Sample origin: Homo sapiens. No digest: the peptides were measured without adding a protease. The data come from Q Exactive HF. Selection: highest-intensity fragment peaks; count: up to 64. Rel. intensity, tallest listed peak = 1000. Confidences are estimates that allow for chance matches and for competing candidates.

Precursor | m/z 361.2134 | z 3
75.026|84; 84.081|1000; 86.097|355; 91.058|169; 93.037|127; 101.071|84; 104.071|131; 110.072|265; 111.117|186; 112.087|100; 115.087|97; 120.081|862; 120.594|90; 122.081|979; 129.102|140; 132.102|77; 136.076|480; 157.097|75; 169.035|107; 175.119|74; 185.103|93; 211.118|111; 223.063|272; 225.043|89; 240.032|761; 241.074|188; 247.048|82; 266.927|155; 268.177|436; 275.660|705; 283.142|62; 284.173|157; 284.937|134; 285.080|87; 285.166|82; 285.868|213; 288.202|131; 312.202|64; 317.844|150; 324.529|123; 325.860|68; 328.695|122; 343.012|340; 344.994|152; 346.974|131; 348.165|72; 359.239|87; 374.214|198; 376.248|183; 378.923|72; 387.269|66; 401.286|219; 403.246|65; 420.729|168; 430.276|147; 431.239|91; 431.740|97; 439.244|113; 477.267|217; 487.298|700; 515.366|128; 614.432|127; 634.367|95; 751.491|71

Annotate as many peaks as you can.
y1 = 132.10, y3 = 359.24, y4 = 430.28, y5 = 487.30, y6 = 634.37, y8++ = 477.27, b2-NH3 = 268.18, b3-NH3 = 431.24, b7-NH3++ = 431.74, internal GAR = 285.17, Imm-K-NH3 = 84.08, Imm-L/I = 86.10, Imm-R-NH3 = 112.09, Imm-F = 120.08, Imm-Y = 136.08

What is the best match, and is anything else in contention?
  KRYFGARAI [99%]

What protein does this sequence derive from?
Ribosome quality control complex subunit TCF25 (TCF25, Q9BQ70), residues 192 to 200.

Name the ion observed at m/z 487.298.
Ion: y5. m/z: 487.298. Corresponds to the last 5 residues (GARAI), charge 1+.